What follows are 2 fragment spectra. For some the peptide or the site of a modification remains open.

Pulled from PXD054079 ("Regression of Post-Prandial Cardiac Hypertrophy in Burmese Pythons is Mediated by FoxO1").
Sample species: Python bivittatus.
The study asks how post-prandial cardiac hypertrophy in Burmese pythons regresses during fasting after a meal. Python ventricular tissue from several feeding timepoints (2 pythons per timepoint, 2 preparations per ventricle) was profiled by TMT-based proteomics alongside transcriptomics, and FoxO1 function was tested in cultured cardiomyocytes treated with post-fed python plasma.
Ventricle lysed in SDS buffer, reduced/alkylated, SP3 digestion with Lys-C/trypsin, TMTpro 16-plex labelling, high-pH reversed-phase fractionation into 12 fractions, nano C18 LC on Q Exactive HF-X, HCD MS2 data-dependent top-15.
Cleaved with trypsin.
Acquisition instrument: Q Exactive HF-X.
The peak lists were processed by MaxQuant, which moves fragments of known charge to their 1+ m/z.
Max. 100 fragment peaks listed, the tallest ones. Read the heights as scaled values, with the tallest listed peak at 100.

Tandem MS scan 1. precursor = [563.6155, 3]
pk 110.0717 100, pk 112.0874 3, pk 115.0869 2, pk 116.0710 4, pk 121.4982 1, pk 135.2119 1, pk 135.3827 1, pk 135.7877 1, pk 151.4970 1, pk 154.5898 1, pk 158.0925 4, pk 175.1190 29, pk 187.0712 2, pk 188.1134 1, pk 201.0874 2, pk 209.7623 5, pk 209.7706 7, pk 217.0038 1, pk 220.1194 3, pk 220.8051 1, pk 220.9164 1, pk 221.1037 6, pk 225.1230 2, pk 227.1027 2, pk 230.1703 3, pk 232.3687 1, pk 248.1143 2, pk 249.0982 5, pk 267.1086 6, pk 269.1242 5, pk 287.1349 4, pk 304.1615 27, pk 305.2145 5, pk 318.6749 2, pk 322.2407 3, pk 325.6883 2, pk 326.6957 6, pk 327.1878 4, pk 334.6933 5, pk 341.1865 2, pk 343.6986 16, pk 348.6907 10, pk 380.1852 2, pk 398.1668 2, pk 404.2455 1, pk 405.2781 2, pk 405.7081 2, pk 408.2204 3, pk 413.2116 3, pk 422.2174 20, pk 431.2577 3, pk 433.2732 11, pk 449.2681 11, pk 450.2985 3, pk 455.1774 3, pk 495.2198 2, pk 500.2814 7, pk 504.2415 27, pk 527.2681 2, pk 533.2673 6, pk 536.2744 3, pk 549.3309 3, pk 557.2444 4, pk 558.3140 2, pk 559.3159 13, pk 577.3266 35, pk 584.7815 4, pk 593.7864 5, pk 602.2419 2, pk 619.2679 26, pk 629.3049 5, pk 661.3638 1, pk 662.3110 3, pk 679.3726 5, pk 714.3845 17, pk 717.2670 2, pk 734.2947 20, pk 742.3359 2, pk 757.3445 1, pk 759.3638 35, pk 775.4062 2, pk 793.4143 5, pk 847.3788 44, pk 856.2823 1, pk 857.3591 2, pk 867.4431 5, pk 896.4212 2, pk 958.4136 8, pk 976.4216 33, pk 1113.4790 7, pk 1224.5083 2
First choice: no confident match

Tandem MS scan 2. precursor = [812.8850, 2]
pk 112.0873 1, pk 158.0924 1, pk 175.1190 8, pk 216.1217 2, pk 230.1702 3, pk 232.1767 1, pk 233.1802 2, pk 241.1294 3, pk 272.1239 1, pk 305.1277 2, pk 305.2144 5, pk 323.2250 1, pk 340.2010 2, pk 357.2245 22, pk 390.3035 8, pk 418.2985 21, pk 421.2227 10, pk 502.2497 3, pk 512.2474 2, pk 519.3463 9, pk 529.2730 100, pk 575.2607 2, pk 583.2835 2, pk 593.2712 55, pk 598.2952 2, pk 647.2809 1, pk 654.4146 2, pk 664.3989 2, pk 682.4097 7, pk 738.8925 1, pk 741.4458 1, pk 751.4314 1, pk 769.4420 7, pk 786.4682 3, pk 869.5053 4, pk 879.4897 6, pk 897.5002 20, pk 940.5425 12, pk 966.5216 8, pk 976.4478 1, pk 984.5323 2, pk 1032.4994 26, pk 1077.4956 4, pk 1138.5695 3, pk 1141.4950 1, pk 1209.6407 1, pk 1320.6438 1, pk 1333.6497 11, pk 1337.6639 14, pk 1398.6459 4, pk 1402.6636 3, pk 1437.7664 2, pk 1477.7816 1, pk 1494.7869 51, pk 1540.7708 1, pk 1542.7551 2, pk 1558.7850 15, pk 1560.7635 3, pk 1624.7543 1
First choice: unknown